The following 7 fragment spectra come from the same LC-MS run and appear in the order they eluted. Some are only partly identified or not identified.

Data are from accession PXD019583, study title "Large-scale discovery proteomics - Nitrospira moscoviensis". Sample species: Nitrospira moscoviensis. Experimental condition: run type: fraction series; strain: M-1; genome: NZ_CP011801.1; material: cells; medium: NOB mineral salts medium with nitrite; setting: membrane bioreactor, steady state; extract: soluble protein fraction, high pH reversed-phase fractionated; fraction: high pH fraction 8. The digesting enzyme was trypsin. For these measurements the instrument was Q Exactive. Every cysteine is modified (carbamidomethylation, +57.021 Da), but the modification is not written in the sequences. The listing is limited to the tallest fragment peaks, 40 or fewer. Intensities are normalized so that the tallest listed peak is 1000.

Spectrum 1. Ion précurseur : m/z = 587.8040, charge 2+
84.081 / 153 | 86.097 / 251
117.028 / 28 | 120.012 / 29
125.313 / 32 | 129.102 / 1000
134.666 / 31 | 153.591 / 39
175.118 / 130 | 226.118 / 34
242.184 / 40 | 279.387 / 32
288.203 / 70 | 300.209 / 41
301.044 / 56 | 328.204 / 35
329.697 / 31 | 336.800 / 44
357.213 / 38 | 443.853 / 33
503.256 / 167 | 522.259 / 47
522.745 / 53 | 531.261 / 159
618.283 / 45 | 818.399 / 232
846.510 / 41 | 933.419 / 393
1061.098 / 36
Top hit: IKDSLDQAER, probability 0.99
Molecular formula: C48H83N15O19 | Taxon: Nitrospira moscoviensis
Annotation:
m/z 84.08: Imm-K-NH3
m/z 86.10: Imm-L/I
m/z 175.12: y1
m/z 242.18: b2
m/z 357.21: b3
m/z 503.26: y4
m/z 522.26: y9-H2O++
m/z 522.75: y9-NH3++
m/z 531.26: y9++
m/z 618.28: y5
m/z 818.40: y7
m/z 933.42: y8

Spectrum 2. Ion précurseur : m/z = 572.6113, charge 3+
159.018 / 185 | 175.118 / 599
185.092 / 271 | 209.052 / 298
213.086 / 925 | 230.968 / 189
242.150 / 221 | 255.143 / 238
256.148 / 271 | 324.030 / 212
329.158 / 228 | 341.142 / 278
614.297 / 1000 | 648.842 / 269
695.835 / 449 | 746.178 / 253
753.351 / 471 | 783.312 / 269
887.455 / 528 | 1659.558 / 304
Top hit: LPDYPENPKDDKER, probability 0.90
Molecular formula: C74H114N20O27 | Taxon: Nitrospira moscoviensis
Annotation:
m/z 175.12: y1
m/z 185.09: PD-CO internal
m/z 213.09: PD internal
m/z 341.14: PEN internal
m/z 614.30: y10++
m/z 695.84: y11++
m/z 753.35: y12++
m/z 887.46: y7

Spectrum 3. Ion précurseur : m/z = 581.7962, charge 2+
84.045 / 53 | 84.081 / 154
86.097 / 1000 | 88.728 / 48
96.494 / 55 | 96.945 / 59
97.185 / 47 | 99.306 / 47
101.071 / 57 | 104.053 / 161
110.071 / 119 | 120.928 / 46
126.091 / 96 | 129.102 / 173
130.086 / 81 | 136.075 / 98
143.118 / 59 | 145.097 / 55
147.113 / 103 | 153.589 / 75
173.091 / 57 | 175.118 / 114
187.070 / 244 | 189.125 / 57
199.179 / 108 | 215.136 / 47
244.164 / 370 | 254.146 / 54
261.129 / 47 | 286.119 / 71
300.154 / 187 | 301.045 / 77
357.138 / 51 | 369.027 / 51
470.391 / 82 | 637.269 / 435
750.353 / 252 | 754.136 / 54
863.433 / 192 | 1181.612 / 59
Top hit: EGILLSTCNR, probability 0.99
Molecular formula: C47H83N15O17S | Taxon: Nitrospira moscoviensis
Annotation:
m/z 84.05: Imm-E-H2O
m/z 86.10: Imm-L/I
m/z 175.12: y1
m/z 187.07: b2
m/z 300.15: b3
m/z 637.27: y5
m/z 750.35: y6
m/z 863.43: y7

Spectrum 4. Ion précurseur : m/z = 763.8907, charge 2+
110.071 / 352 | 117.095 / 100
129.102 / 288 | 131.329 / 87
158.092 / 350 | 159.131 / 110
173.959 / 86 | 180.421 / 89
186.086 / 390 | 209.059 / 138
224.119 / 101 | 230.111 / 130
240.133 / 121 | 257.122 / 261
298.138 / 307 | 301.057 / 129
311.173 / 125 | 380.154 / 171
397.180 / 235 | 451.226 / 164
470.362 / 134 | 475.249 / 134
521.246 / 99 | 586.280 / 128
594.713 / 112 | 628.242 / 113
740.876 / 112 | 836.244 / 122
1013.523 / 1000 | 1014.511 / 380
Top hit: NAAGTVPAELQAGEAK, probability 0.90
Molecular formula: C64H107N19O24 | Taxon: Nitrospira moscoviensis
Annotation:
m/z 129.10: y1-H2O
m/z 158.09: a2
m/z 186.09: b2
m/z 257.12: b3
m/z 298.14: PAE internal
m/z 397.18: b5-H2O
m/z 475.25: y5
m/z 586.28: y6-NH3
m/z 1013.52: y10

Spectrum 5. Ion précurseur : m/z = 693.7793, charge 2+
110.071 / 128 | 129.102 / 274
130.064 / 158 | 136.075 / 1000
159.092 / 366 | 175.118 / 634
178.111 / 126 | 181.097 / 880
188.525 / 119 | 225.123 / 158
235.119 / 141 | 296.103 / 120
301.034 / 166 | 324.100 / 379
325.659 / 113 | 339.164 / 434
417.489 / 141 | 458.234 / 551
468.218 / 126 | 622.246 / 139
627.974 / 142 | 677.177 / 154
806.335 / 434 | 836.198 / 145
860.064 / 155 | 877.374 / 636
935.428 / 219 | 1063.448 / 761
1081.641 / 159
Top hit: YCWACVQEDR, probability 0.90
Molecular formula: C58H83N17O19S2 | Taxon: Nitrospira moscoviensis
Annotation:
m/z 136.08: Imm-Y
m/z 159.09: Imm-W
m/z 175.12: y1
m/z 296.10: a2
m/z 324.10: b2
m/z 806.34: y6
m/z 877.37: y7
m/z 1063.45: y8

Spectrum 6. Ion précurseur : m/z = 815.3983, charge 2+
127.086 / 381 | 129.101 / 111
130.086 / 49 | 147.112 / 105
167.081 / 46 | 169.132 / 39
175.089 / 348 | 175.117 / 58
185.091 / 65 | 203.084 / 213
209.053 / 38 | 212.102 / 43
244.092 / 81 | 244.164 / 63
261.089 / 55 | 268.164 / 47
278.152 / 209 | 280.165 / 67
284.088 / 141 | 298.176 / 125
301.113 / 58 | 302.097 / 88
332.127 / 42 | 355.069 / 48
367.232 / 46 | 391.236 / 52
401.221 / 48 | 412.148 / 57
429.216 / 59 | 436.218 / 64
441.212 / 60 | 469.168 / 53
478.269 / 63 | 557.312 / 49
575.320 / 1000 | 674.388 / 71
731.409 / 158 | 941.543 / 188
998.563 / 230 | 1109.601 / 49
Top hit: AMEGDQGPLGVPSIMK, probability 0.99
Molecular formula: C69H116N18O23S2 | Taxon: Nitrospira moscoviensis
Annotation:
m/z 129.10: y1-H2O
m/z 130.09: y1-NH3
m/z 147.11: y1
m/z 167.08: PS-H2O internal
m/z 175.09: a2
m/z 185.09: PS internal
m/z 203.08: b2
m/z 244.09: DQ internal
m/z 261.09: ME internal
m/z 268.16: GPL internal
m/z 278.15: y2
m/z 280.17: PSI-H2O internal
m/z 284.09: EGD-H2O internal
m/z 298.18: PSI internal
m/z 301.11: GDQ internal
m/z 302.10: EGD internal
m/z 332.13: b3
m/z 367.23: PLGV internal
m/z 391.24: y3
m/z 429.22: PSIM internal
m/z 478.27: y4
m/z 557.31: y5-H2O
m/z 575.32: y5
m/z 674.39: y6
m/z 731.41: y7
m/z 941.54: y9
m/z 998.56: y10
m/z 1109.60: y11-NH3

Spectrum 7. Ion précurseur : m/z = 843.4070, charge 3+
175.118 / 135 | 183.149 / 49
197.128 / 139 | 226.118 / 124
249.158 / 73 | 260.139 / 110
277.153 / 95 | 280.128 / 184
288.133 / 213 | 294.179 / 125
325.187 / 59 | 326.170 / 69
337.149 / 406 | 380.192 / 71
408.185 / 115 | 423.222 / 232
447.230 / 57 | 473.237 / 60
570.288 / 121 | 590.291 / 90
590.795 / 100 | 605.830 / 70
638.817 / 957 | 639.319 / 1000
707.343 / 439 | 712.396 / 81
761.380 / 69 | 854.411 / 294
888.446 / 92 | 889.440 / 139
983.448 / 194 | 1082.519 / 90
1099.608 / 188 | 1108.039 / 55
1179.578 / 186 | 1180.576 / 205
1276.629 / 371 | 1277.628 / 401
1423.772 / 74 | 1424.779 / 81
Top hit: LYMTPM[Oxidation]PFLNGGTHTTGSGLNFR, probability 0.35; else LYM[Oxidation]TPMPFLNGGTHTTGSGLNFR, probability 0.25
Annotation (best match):
m/z 175.12: y1
m/z 249.16: a2
m/z 277.15: b2
m/z 888.45: y17++